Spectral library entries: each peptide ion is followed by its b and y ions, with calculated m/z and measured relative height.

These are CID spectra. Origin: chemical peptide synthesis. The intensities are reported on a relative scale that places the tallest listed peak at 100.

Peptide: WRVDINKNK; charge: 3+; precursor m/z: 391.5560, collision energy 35
131.081  1 <y2^2+>;
147.113  3 <y1>;
172.097  1 <b2^2+>;
195.129  1 <y3^2+>;
221.632  1 <b3^2+>;
252.150  7 <y4^2+>;
261.156  13 <y2>;
279.145  6 <b4^2+>;
308.692  100 <y5^2+>;
335.687  2 <b5^2+>;
343.188  4 <b2>;
366.206  1 <y6^2+>;
389.251  1 <y3>;
415.740  4 <y7^2+>;
442.256  1 <b3>;
456.756  3 <b7^2+>;
503.294  30 <y4>;
557.283  72 <b4>;
616.378  2 <y5>;
670.367  7 <b5>;
731.405  1 <y6>;
784.410  3 <b6>;
830.473  1 <y7>;
912.505  1 <b7>

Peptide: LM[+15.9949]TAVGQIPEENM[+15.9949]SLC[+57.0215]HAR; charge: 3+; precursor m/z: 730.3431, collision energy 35
246.156  1 <y2>;
261.127  5 <b2>;
272.126  1 <y4^2+>;
328.668  1 <y5^2+>;
362.174  3 <b3>;
372.185  1 <y6^2+>;
383.215  1 <y3>;
433.212  4 <b4>;
502.724  2 <y8^2+>;
532.280  4 <b5>;
543.246  2 <y4>;
567.245  2 <y9^2+>;
589.301  1 <b6>;
631.766  1 <y10^2+>;
656.330  2 <y5>;
680.293  31 <y11^2+>;
717.360  1 <b7>;
736.835  4 <y12^2+>;
743.362  2 <y6>;
800.864  6 <y13^2+>;
829.375  77 <y14^2+>;
830.444  21 <b8>;
878.909  45 <y15^2+>;
890.397  1 <y7>;
914.427  26 <y16^2+>;
927.497  1 <b9>;
964.951  100 <y17^2+>;
972.437  1 <b17^2+>;
1004.440  1 <y8>;
1007.955  1 <b18^2+>;
1038.469  2 <y18^2+>;
1056.539  1 <b10>;
1133.483  1 <y9>;
1185.582  1 <b11>;
1262.525  1 <y10>;
1299.625  1 <b12>;
1359.578  5 <y11>;
1446.660  1 <b13>;
1472.662  1 <y12>;
1533.692  1 <b14>;
1646.776  1 <b15>

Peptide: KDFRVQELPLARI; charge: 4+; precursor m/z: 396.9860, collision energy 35
132.102  1 <y1>;
180.124  1 <y3^2+>;
183.104  1 <b4^3+>;
196.102  1 <b3^2+>;
216.127  1 <b5^3+>;
236.666  1 <y4^2+>;
244.129  1 <b2>;
258.813  1 <b6^3+>;
274.153  1 <b4^2+>;
285.192  45 <y5^2+>;
288.203  1 <y2>;
301.828  2 <b7^3+>;
323.687  1 <b5^2+>;
339.522  5 <b8^3+>;
341.734  1 <y6^2+>;
359.240  29 <y3>;
371.873  8 <b9^3+>;
387.716  2 <b6^2+>;
406.255  1 <y7^2+>;
409.568  1 <b10^3+>;
433.247  1 <b11^3+>;
447.938  1 <y11^3+>;
452.238  40 <b7^2+>;
470.285  1 <y8^2+>;
472.324  10 <y4>;
485.281  2 <b12^3+>;
486.281  1 <y12^3+>;
508.780  100 <b8^2+>;
519.819  1 <y9^2+>;
547.299  1 <b4>;
557.306  14 <b9^2+>;
569.377  23 <y5>;
613.848  3 <b10^2+>;
646.367  1 <b5>;
649.367  1 <b11^2+>;
682.461  1 <y6>;
774.426  1 <b6>;
903.468  1 <b7>

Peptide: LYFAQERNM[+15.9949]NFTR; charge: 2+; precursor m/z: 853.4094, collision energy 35
276.167  29 <y2>;
277.155  45 <b2>;
399.682  3 <y6^2+>;
423.235  35 <y3>;
424.223  46 <b3>;
477.732  93 <y7^2+>;
495.260  34 <b4>;
511.756  5 <b8^2+>;
537.278  81 <y4>;
542.254  9 <y8^2+>;
585.274  8 <b9^2+>;
606.283  35 <y9^2+>;
623.319  26 <b5>;
641.802  38 <y10^2+>;
642.296  20 <b10^2+>;
684.313  59 <y5>;
715.336  41 <y11^2+>;
715.830  41 <b11^2+>;
752.361  69 <b6>;
766.354  14 <b12^2+>;
798.356  100 <y6>;
908.462  94 <b7>;
954.457  92 <y7>;
1022.505  75 <b8>;
1083.500  6 <y8>;
1169.541  41 <b9>;
1211.559  6 <y9>;
1282.596  1 <y10>;
1283.584  45 <b10>;
1429.664  3 <y11>;
1430.652  30 <b11>;
1531.700  64 <b12>

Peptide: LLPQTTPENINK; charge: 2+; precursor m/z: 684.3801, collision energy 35
227.175  1 <b2>;
261.156  1 <y2>;
324.228  1 <b3>;
374.240  1 <y3>;
408.217  1 <y7^2+>;
452.287  1 <b4>;
488.283  1 <y4>;
522.770  1 <y9^2+>;
553.334  2 <b5>;
571.296  100 <y10^2+>;
617.325  1 <y5>;
627.838  1 <y11^2+>;
654.382  3 <b6>;
714.378  6 <y6>;
751.435  1 <b7>;
815.426  2 <y7>;
880.477  1 <b8>;
916.473  4 <y8>;
994.520  1 <b9>;
1044.532  1 <y9>;
1107.604  1 <b10>;
1141.585  4 <y10>;
1221.647  1 <b11>;
1254.669  1 <y11>

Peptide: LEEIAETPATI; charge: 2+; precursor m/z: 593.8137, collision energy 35
233.150  2 <y2>;
243.134  19 <b2>;
304.187  1 <y3>;
372.177  11 <b3>;
401.239  7 <y4>;
485.261  37 <b4>;
502.287  37 <y5>;
556.298  30 <b5>;
631.330  4 <y6>;
685.340  100 <b6>;
702.367  13 <y7>;
786.388  24 <b7>;
815.451  9 <y8>;
883.441  1 <b8>;
944.494  11 <y9>;
1055.526  3 <b10>;
1073.536  1 <y10>

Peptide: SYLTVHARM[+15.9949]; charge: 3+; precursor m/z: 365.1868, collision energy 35
166.053  2 <y1>;
197.099  1 <y3^2+>;
251.103  17 <b2>;
265.629  4 <y4^2+>;
315.163  2 <y5^2+>;
322.154  1 <y2>;
351.184  2 <b6^2+>;
365.687  1 <y6^2+>;
386.703  1 <b7^2+>;
393.191  1 <y3>;
422.229  100 <y7^2+>;
464.754  1 <b8^2+>;
465.234  1 <b4>;
503.761  4 <y8^2+>;
530.250  2 <y4>;
564.303  1 <b5>;
629.319  1 <y5>;
730.366  1 <y6>

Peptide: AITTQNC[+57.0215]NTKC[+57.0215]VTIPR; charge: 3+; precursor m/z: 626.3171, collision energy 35
185.128  2 <b2>;
193.132  1 <y3^2+>;
272.172  2 <y2>;
286.176  3 <b3>;
293.190  1 <y5^2+>;
373.205  1 <y6^2+>;
385.256  2 <y3>;
387.224  1 <b4>;
437.252  2 <y7^2+>;
486.303  9 <y4>;
487.776  2 <y8^2+>;
515.282  2 <b5>;
544.798  2 <y9^2+>;
566.774  1 <b10^2+>;
585.372  4 <y5>;
646.790  2 <b11^2+>;
681.834  13 <y11^2+>;
696.324  2 <b12^2+>;
745.403  14 <y6>;
745.864  14 <y12^2+>;
746.848  9 <b13^2+>;
789.356  2 <b7>;
796.388  24 <y13^2+>;
803.390  1 <b14^2+>;
846.911  100 <y14^2+>;
851.916  1 <b15^2+>;
873.497  1 <y7>;
903.399  1 <b8>;
903.453  1 <y15^2+>;
974.545  1 <y8>;
1004.447  1 <b9>;
1088.588  1 <y9>;
1132.542  1 <b10>

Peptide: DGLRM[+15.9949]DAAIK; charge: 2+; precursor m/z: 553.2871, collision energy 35
173.056  1 <b2>;
259.153  1 <y5^2+>;
260.197  6 <y2>;
286.140  1 <b3>;
295.142  1 <b5^2+>;
331.234  2 <y3>;
352.655  1 <b6^2+>;
388.174  1 <b7^2+>;
402.271  19 <y4>;
410.721  1 <y7^2+>;
423.692  4 <b8^2+>;
442.241  1 <b4>;
467.263  1 <y8^2+>;
480.234  1 <b9^2+>;
495.774  100 <y9^2+>;
517.298  2 <y5>;
589.276  3 <b5>;
664.333  1 <y6>;
704.303  18 <b6>;
775.340  3 <b7>;
820.435  1 <y7>;
846.377  25 <b8>;
933.519  1 <y8>;
959.461  23 <b9>;
990.540  1 <y9>